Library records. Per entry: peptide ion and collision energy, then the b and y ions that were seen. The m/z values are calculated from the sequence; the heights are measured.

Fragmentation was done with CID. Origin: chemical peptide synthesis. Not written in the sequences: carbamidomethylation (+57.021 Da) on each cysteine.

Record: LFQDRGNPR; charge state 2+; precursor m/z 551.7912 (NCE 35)
175.119 5 y1
261.160 5 b2
272.172 17 y2
300.172 100 y5²⁺
357.686 5 y6²⁺
386.215 2 y3
389.218 2 b3
421.715 4 y7²⁺
443.236 19 y4
495.249 10 y8²⁺
504.245 7 b4
599.337 9 y5
660.346 7 b5
717.368 3 b6
831.411 37 b7
842.423 2 y7
928.464 8 b8

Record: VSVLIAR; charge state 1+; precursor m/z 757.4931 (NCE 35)
246.156 7 y2
286.176 37 b3
359.240 18 y3
399.260 100 b4
472.324 23 y4
512.344 44 b5
571.393 27 y5
583.381 17 b6
658.425 11 y6

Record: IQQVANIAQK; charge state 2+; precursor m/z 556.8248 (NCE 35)
242.150 32 b2
275.171 5 y2
346.208 13 y3
370.208 17 b3
436.253 4 y8²⁺
459.293 5 y4
469.277 16 b4
500.283 12 y9²⁺
540.314 9 b5
573.336 14 y5
644.373 40 y6
654.357 2 b6
743.441 34 y7
767.441 7 b7
838.478 6 b8
871.500 100 y8
966.537 9 b9

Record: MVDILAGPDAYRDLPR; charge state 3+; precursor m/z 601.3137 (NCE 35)
231.116 5 b2
328.696 1 y5²⁺
346.143 11 b3
385.256 4 y3
410.227 1 y6²⁺
445.746 4 y7²⁺
459.227 10 b4
500.283 1 y4
503.259 1 y8²⁺
551.786 14 y9²⁺
572.311 25 b5
580.296 90 y10²⁺
615.815 59 y11²⁺
643.348 25 b6
672.357 40 y12²⁺
700.370 5 b7
728.899 17 y13²⁺
786.412 100 y14²⁺
814.411 2 b15²⁺
835.947 15 y15²⁺

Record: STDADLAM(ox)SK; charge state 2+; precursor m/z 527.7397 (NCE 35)
189.087 22 b2
234.145 9 y2
304.114 15 b3
375.151 19 b4
376.186 3 y7²⁺
381.180 31 y3
433.700 6 y8²⁺
452.217 44 y4
484.224 6 y9²⁺
490.178 16 b5
565.301 24 y5
603.262 21 b6
674.299 15 b7
680.328 46 y6
751.365 28 y7
821.335 12 b8
866.392 100 y8
908.367 3 b9

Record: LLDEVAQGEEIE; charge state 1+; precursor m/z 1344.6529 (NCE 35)
570.313 3 b5
641.350 3 b6
704.310 11 y6
769.409 17 b7
775.347 14 y7
826.430 4 b8
874.415 3 y8
955.473 22 b9
1003.458 1 y9
1084.516 67 b10
1118.485 2 y10
1197.600 100 b11

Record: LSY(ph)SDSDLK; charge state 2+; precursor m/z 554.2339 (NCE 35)
201.123 15 b2
260.197 57 y2
375.224 4 y3
444.153 12 b3
454.176 2 y7²⁺
462.256 27 y4
497.692 61 y8²⁺
531.185 10 b4
577.283 11 y5
646.212 22 b5
664.315 31 y6
733.244 2 b6
848.271 75 b7
907.344 100 y7
961.355 6 b8
994.377 55 y8